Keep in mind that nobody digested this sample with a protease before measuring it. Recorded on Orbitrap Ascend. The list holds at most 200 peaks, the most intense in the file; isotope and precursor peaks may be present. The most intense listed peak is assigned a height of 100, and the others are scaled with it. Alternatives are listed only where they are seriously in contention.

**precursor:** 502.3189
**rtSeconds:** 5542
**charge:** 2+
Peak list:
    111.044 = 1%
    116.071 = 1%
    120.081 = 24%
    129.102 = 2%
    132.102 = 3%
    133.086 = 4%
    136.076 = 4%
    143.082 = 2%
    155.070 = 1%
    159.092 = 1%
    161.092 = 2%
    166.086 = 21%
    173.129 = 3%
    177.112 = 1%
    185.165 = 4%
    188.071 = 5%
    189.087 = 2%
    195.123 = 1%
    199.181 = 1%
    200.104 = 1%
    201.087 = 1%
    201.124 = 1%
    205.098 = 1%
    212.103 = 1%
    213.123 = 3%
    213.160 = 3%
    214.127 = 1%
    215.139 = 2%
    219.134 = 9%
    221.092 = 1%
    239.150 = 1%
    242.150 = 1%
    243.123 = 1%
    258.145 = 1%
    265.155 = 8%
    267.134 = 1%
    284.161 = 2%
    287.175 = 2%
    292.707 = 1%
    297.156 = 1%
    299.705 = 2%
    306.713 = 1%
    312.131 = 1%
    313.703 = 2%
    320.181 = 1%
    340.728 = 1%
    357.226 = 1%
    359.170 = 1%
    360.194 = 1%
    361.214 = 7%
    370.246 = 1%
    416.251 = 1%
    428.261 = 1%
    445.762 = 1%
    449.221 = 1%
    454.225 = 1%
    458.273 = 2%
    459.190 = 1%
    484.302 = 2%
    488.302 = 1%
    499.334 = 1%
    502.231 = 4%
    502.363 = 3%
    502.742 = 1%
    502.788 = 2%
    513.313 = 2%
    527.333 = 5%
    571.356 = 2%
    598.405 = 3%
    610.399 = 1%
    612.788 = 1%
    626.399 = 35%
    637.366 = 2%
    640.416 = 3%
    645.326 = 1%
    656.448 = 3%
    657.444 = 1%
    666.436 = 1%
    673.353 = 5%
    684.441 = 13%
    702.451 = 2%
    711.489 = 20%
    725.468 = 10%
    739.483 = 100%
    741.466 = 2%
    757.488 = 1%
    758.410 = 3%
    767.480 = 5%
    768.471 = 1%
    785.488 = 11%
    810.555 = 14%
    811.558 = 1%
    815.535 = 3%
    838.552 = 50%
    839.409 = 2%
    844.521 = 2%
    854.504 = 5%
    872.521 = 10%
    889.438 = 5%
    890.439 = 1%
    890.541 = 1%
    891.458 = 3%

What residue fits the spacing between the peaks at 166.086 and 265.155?
Taking the difference yields 99.069, in agreement with valine (V), residue mass 99.068.

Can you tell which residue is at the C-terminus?
F = phenylalanine.

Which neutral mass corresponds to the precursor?
Mass (neutral) 1002.623 Da, computed as (m/z − 1.00728) × 2.

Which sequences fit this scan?
- ISRAVVLVF (99%)

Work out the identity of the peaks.
mz,ion
120.08,imm. F
166.09,y1
173.13,a2
185.17,internal VL-CO
201.12,b2
213.16,internal VL
265.16,y2
313.70,b6++
357.23,b3
370.25,b7++
428.26,b4
499.33,a5
527.33,b5
598.41,a6
626.40,b6
711.49,a7
739.48,b7
810.56,a8
811.56,a8 13C
838.55,b8
890.54,y8

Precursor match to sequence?
Theory gives m/z 502.3186; the error is then +0.6 ppm.

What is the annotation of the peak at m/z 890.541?
What appears at m/z 890.541 is y8, namely the last 8 residues (SRAVVLVF), charge 1+.

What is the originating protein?
Receptor expression-enhancing protein 3 (REEP3, Q6NUK4), residues 6 to 14.

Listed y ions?
y1, y2 and y8.